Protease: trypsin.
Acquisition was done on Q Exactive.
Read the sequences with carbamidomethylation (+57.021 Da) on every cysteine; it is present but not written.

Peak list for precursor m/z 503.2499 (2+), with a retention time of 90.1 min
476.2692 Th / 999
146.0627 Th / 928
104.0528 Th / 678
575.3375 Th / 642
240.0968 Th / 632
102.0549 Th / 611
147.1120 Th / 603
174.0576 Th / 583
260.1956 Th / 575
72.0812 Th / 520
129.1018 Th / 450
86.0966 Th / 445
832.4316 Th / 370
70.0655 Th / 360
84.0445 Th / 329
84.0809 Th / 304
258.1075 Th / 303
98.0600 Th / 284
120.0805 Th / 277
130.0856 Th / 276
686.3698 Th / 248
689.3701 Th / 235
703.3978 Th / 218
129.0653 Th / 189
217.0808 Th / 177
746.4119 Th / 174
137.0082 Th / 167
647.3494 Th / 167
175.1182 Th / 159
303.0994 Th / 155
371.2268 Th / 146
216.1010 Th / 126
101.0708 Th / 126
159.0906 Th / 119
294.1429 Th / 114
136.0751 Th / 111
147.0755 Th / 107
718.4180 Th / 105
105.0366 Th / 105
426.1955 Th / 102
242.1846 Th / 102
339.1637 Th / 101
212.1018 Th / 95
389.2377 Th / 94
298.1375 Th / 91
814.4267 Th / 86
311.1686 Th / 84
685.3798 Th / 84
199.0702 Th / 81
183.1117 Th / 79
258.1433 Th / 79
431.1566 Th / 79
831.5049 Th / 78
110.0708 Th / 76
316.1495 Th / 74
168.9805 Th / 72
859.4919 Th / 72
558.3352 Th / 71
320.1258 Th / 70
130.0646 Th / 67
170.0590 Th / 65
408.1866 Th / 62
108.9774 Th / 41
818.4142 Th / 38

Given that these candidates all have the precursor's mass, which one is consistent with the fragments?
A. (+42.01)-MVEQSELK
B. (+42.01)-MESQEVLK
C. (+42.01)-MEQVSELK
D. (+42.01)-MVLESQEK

Candidate C, (+42.01)-MEQVSELK.

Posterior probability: 99%
Ion assignments: y4 476.2692, a1 146.0627, M immonium 104.0528, y5 575.3375, int(EQ-H2O) 240.0968, E immonium 102.0549, y1 147.1120, b1 174.0576, y2 260.1956, V immonium 72.0812, y1-H2O 129.1018, L/I immonium 86.0966, y7 832.4316, E-H2O immonium 84.0445, K-NH3 immonium 84.0809, int(EQ) 258.1075, y1-NH3 130.0856, y6-NH3 686.3698, y6 703.3978, int(SE) 217.0808, b2 303.0994, y3-H2O 371.2268, Q immonium 101.0708, y2-H2O 242.1846, y3 389.2377, int(VSE-H2O) 298.1375, y7-H2O 814.4267, y6-H2O 685.3798, int(SE-H2O) 199.0702, b3 431.1566, int(VSE) 316.1495